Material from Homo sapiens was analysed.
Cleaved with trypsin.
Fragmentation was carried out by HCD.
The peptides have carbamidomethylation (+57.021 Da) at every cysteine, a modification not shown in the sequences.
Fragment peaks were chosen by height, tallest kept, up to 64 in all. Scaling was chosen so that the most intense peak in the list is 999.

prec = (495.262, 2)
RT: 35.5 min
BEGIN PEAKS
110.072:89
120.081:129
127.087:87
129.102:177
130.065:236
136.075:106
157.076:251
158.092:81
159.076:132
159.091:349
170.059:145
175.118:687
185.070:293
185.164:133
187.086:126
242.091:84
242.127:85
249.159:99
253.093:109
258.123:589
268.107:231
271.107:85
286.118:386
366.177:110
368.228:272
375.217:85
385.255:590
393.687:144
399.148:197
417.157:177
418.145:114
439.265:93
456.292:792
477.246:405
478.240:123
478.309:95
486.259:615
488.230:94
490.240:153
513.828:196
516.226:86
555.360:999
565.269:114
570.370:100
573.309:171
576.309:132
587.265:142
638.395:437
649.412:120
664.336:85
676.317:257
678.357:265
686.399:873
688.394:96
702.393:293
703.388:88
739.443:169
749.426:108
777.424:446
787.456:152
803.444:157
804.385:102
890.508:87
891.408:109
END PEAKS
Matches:
#1 WTM[Oxidation]VAPLR (99%)
Formula: C45H72N12O11S
Calculated monoisotopic mass: 988.5164 Da
Explained intensity: 41%
Backbone bonds with an ion: 6 of 7
Source protein: Ectoderm-neural cortex protein 1 (ENC1, O14682)
Position in protein: 424-431
Measured neutral mass: 988.509 Da
Order not fixed by the main ion series: P6-L7
Fragment matches:
y1-NH3 158.09
immonium W 159.09
y1 175.12
y3-NH3 368.23
y3 385.26
b3-H2O 417.16
y4-NH3 439.27
y4 456.29
prec-H2O++ 486.26
b4-H2O 516.23
y5 555.36
b5-H2O 587.27
y6-CH4SO 638.40
y6 702.39
y7-CH4SO 739.44
y7 803.44